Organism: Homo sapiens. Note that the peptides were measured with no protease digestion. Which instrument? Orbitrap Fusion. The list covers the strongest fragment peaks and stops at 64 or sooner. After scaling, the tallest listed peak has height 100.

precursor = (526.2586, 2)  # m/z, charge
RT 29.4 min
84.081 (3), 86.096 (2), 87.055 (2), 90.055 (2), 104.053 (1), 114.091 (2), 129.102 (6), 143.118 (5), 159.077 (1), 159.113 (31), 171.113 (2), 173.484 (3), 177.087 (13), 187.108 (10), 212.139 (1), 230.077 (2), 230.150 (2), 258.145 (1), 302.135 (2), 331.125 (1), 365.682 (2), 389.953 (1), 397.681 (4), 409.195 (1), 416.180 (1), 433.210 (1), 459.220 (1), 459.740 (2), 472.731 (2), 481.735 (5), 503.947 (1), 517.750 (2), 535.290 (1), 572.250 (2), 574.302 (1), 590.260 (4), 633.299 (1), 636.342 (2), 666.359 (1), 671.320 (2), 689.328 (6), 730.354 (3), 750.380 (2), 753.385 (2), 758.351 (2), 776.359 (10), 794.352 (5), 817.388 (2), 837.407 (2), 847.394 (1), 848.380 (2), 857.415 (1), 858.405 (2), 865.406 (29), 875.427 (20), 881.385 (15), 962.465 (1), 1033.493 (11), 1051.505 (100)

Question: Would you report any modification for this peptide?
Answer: No, none to report.

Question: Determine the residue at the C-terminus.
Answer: The residue is alanine (A).

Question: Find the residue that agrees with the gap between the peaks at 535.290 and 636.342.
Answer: With a residue mass of 101.048, threonine (T) matches the gap of 101.052.

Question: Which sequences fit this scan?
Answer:
#1 SVDNTKMVSA	very high, 99%

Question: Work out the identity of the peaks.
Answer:
* 84.081 = Imm-K-NH3
* 87.055 = Imm-N
* 90.055 = y1
* 104.053 = Imm-M
* 159.077 = y2-H2O
* 159.113 = a2
* 177.087 = y2
* 187.108 = b2
* 212.139 = int TK-H2O
* 230.077 = int DN
* 230.150 = int TK
* 258.145 = y3-H2O
* 302.135 = b3
* 331.125 = int DNT
* 416.180 = b4
* 433.210 = y8++
* 459.220 = int DNTK
* 472.731 = b9-H2O++
* 481.735 = b9++
* 517.750 = precursor-NH3++
* 535.290 = y5
* 636.342 = y6
* 750.380 = y7
* 758.351 = b7-H2O
* 776.359 = b7
* 847.394 = y8-H2O
* 848.380 = y8-NH3
* 857.415 = b8-H2O
* 858.405 = b8-NH3
* 865.406 = y8
* 875.427 = b8
* 962.465 = b9
* 1051.505 = precursor

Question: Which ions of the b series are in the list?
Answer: b2, b3, b4, b7, b8 and b9.

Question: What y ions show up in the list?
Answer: y1, y2, y5, y6, y7 and y8.